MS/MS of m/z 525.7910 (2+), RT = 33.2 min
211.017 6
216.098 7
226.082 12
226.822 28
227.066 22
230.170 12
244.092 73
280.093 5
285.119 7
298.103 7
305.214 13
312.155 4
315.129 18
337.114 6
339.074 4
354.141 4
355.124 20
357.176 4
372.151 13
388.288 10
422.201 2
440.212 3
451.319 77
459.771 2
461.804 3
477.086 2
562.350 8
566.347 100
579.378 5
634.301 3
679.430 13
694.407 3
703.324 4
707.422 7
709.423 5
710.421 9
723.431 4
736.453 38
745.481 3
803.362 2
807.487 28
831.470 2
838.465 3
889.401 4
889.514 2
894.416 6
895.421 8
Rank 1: DQAGIDK[TMTpro]
Est. probability: 0.98
Mass error: -0.3 ppm; Backbone bonds with an ion: 5 of 6; Neutral mass: 1049.567 Da; Order taken from the database: D1-Q2
Identified fragments:
211.017 6 unknown
216.098 7 a2
226.082 12 b2-H2O
226.822 28 unknown
227.066 22 b2-NH3
230.170 12 unknown
244.092 73 b2
280.093 5 unknown
285.119 7 unknown
298.103 7 b3-NH3
305.214 13 intact tag
312.155 4 unknown
315.129 18 b3
337.114 6 unknown
339.074 4 unknown
354.141 4 b4-H2O
355.124 20 b4-NH3
357.176 4 int(AGID)
372.151 13 b4
388.288 10 unknown
422.201 2 unknown
440.212 3 unknown
451.319 77 y1
459.771 2 unknown
461.804 3 unknown
477.086 2 unknown
562.350 8 unknown
566.347 100 y2
579.378 5 unknown
634.301 3 unknown
679.430 13 y3
694.407 3 unknown
703.324 4 unknown
707.422 7 unknown
709.423 5 unknown
710.421 9 unknown
723.431 4 unknown
736.453 38 y4
745.481 3 unknown
803.362 2 unknown
807.487 28 y5
831.470 2 unknown
838.465 3 unknown
889.401 4 unknown
889.514 2 unknown
894.416 6 unknown
895.421 8 unknown

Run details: Proteins were subjected to digestion with trypsin. MS instrument: Orbitrap Fusion Lumos.